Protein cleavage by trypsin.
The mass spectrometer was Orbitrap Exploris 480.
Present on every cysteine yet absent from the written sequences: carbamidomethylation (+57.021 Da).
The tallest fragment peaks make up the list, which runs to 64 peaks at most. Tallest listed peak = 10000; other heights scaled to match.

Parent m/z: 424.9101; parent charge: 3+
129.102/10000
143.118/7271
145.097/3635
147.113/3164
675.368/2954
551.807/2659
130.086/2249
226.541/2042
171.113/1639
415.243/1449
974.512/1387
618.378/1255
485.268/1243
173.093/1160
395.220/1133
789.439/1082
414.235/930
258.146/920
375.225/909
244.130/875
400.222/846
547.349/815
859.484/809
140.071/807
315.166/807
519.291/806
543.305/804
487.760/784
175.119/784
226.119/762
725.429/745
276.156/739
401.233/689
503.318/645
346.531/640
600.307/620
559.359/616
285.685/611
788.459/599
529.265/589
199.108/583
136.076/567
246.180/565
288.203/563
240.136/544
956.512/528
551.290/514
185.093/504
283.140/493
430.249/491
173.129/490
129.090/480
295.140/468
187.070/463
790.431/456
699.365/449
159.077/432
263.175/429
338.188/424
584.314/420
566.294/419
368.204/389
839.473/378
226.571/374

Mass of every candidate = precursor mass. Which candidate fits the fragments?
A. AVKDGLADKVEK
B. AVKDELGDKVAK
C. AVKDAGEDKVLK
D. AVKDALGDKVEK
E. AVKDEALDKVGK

D, namely AVKDALGDKVEK.

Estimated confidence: firm
What each peak is: {"y1-H2O": 129.102, "a2": 143.118, "y1": 147.113, "y6": 675.368, "y10(2+)": 551.807, "y1-NH3": 130.086, "b2": 171.113, "y9": 974.512, "b5": 485.268, "b4": 414.235, "y2-H2O": 258.146, "y3": 375.225, "int. KD": 244.130, "int. GDKV": 400.222, "y8": 859.484, "int. KDA": 315.166, "y10-NH3(2+)": 543.305, "y9(2+)": 487.760, "y2": 276.156, "y11(3+)": 401.233, "y4": 503.318, "y7": 788.459, "b4-NH3(2+)": 199.108, "y9-H2O": 956.512, "y8(2+)": 430.249, "int. DA": 187.070, "int. DA-CO": 159.077, "y6(2+)": 338.188}